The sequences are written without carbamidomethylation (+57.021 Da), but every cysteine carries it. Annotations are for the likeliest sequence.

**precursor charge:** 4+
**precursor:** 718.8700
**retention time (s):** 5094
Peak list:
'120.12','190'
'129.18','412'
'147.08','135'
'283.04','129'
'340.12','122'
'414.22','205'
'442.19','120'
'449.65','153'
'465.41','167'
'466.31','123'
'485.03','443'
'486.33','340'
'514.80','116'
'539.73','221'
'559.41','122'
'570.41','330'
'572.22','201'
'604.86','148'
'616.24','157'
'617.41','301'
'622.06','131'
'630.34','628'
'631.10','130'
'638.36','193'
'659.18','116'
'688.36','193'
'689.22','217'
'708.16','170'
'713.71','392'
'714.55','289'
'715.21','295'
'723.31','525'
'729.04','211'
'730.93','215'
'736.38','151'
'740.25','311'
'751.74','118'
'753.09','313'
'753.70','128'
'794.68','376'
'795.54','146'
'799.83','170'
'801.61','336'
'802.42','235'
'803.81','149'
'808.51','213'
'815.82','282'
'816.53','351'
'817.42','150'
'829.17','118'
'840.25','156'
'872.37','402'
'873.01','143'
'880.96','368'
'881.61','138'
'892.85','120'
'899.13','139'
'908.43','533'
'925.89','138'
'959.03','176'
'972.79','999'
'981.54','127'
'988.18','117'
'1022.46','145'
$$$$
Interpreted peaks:
* 147.08 = y1
* 486.33 = y4
* 617.41 = y5
* 688.36 = y6
* 801.61 = y7
* 799.83 = y14++
* 713.71 = y19+++
* 638.36 = b11++
* 815.82 = b14++
* 872.37 = b15++
* 908.43 = b16++
* 972.79 = b17++
* 753.09 = b20+++
* 129.18 = y1-H2O
* 465.41 = y8++ or a4
Peptide call: [Gln->pyro-Glu]-QMLHEIGREPTPEELAEKLAMPLEK
Reliability: 99%
PTMs: cyclisation to pyroglutamate on the N-terminus | Theoretical neutral mass: 2871.4511 Da | Intensity explained: 34% | Backbone bonds with an ion: 11 of 24 | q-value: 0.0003 | Protein: RNA polymerase sigma factor RpoD (rpoD, A0A2N9AYB8) | Residues: 522-546 | Protein's organism: Methylorubrum extorquens | Neutral mass: 2871.451 Da

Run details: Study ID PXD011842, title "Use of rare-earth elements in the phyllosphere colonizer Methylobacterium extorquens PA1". Organism(s): Methylorubrum extorquens PA1. Experimental condition: strain: PA1; material: bacterial cells. Proteolysis: trypsin. MS instrument: Orbitrap Fusion | fragmentation: HCD. The fragment scans are low resolution (about ±0.5 m/z).